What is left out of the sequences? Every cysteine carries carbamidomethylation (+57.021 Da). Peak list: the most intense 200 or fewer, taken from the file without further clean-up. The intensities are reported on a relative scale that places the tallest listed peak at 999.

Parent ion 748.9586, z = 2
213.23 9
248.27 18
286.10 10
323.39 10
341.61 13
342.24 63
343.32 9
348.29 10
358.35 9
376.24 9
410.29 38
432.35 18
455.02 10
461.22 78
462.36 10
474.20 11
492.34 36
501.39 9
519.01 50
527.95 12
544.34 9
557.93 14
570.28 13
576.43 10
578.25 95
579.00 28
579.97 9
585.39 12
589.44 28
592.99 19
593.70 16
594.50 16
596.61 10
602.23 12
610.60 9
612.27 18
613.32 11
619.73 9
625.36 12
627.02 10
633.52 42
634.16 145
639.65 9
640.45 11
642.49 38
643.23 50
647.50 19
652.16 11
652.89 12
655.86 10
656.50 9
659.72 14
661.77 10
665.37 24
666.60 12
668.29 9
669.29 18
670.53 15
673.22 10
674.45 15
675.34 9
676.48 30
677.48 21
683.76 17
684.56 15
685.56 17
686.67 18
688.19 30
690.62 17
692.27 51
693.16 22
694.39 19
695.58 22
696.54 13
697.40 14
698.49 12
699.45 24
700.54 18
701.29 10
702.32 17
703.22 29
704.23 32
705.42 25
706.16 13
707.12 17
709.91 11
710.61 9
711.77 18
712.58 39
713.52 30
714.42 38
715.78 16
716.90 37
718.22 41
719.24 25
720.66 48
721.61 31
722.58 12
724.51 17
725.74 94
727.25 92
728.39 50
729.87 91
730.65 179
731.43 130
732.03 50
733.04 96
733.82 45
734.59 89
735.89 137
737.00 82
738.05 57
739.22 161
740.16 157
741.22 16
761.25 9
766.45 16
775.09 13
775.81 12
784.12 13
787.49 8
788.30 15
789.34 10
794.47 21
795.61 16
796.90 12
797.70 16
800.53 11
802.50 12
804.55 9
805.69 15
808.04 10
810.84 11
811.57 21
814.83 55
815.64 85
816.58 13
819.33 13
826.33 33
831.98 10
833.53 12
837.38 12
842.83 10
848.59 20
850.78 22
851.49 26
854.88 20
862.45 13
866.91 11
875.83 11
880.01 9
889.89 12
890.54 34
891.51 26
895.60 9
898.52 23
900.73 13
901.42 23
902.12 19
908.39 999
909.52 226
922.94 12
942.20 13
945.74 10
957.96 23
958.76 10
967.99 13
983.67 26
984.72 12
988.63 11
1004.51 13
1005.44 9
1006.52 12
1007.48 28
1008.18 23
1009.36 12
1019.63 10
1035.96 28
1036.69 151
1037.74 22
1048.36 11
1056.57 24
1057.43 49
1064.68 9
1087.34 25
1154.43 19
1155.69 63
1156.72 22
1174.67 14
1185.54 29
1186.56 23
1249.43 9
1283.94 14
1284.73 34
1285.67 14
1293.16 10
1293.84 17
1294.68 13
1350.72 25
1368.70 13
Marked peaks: {"342.24": "b3", "410.29": "y4", "492.34": "y5-NH3", "578.25": "y6-H2O or y11++", "589.44": "b5", "794.47": "y8-NH3", "811.57": "y8", "890.54": "y9-H2O", "901.42": "b8", "908.39": "y9", "909.52": "y9 isotope", "1155.69": "y11", "1284.73": "y12", "1285.67": "y12 isotope"}
Sequence: IVELK(+6)PNTSVSLGK(+6) (prob. 99%)
Mods: a heavy SILAC label on K5 and a heavy SILAC label on K14
Chemical formula: C54[13C]12H117N17O21
Calculated monoisotopic mass: 1495.9013 Da
Intensity explained: 26%
Backbone bonds with an ion: 6 of 13
Organism: Saccharomyces cerevisiae
Stretches of unproven order: I1-V2, L4-K5, N7-T8, S9-V10, S11-K14

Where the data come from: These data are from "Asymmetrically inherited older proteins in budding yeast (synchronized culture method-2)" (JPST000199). The specimen is from Saccharomyces cerevisiae. Experimental condition: run type: fraction series; material: mother cells; time: one synchronized cell cycle from virgin G1 cells; fraction: 23. The proteins had been digested by trypsin. Data were collected on LTQ Orbitrap. Fragment tolerance: 0.5 m/z.